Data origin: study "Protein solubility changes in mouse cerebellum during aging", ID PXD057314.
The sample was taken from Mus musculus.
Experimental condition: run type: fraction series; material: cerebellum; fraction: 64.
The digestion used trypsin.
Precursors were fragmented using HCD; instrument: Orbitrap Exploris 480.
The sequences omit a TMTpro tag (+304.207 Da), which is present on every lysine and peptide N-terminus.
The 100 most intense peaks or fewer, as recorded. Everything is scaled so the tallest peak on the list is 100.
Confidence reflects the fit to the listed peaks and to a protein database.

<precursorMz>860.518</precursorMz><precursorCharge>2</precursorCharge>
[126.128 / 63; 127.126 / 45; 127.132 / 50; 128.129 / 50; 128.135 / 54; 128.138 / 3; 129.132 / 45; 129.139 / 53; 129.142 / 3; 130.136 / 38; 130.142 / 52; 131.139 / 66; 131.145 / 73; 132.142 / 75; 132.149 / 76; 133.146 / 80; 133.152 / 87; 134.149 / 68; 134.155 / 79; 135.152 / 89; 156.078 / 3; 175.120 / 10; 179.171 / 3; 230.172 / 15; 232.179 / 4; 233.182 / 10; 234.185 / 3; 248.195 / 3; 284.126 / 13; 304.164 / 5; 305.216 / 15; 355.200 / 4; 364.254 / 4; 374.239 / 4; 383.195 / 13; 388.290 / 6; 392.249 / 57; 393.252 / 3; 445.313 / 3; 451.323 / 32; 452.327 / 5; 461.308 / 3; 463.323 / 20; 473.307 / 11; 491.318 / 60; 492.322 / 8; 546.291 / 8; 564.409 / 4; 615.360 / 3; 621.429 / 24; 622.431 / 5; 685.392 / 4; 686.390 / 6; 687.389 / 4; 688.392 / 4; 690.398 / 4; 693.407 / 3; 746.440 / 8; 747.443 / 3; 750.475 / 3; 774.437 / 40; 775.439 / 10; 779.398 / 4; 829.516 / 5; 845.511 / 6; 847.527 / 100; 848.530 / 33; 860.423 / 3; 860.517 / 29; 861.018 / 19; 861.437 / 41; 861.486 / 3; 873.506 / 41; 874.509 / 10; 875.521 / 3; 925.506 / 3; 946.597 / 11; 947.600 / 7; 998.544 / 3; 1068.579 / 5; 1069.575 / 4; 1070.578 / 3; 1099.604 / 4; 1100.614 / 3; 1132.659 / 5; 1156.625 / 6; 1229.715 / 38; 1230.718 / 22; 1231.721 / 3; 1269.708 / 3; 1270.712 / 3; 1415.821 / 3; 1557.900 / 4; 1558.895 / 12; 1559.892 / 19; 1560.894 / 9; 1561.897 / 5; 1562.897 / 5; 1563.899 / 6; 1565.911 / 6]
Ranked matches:
* SVPGEVPEGIK [99%]
Monoisotopic mass: 1719.0064 Da; Explained intensity: 88%; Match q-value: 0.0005; From protein: HMG box transcription factor BBX (Bbx, Q8VBW5); Residues: 561-571
Labelled peaks:
  847.527 y5
  135.152 reporter ion
  133.152 reporter ion
  133.146 reporter ion
  134.155 reporter ion
  132.149 reporter ion
  132.142 reporter ion
  131.145 reporter ion
  134.149 reporter ion
  131.139 reporter ion
  126.128 reporter ion
  491.318 b2
  392.249 b1
  128.135 reporter ion
  129.139 reporter ion
  130.142 reporter ion
  127.132 reporter ion
  128.129 reporter ion
  129.132 reporter ion
  127.126 reporter ion
  873.506 b6
  774.437 b5
  130.136 reporter ion
  1229.715 y9
  848.530 y5 M+1
  451.323 y1
  860.517 prec²⁺
  621.429 y3
  1230.718 y9 M+1
  463.323 a2
  861.018 prec²⁺ M+1
  305.216 whole tag
  284.126 int. PGE
  383.195 int. VPGE
  946.597 y6
  473.307 b2-H2O
  874.509 b6 M+1
  775.439 b5 M+1
  492.322 b2 M+1
  746.440 a5
  947.600 y6 M+1
  845.511 a6
  1156.625 b9
  1132.659 y8
  829.516 y5-H2O
  622.431 y3 M+1
  452.327 y1 M+1
  564.409 y2
  1099.604 b8
  364.254 a1
  615.360 y9²⁺
  1269.708 b10
  1270.712 b10 M+1
  393.252 b1 M+1
  1100.614 b8 M+1
  128.138 reporter ion
  750.475 y4
  747.443 a5 M+1
  1231.721 y9 M+2
  129.142 reporter ion